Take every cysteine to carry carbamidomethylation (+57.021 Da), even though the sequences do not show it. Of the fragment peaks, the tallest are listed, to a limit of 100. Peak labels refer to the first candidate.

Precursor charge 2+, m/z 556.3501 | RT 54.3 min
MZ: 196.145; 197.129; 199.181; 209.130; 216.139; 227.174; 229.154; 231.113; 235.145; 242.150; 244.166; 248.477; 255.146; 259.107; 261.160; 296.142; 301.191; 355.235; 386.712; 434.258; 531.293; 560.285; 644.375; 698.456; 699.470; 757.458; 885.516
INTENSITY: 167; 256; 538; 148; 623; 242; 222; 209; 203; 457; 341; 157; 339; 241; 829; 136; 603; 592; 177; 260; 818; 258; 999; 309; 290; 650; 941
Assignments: a2 (199.181); b2 (227.174); internal-IQ (242.150); y2-NH3 (255.146); b3 (355.235); y8-H2O++ (434.258); y5 (531.293); y6 (644.375); y7 (757.458); y8 (885.516)
Hits:
  IIQLLGTTPR: very likely, 90%
Mods: none | Molecular formula: C50H90N14O14 | Intensity explained: 53% | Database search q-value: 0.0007 | Taxon: Homo sapiens | Order not shown by the fragments: G6-R10

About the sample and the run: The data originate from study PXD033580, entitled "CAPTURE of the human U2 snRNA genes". Species sampled: Homo sapiens. The enzyme used for digestion was trypsin. Data were collected with HCD fragmentation on Q Exactive.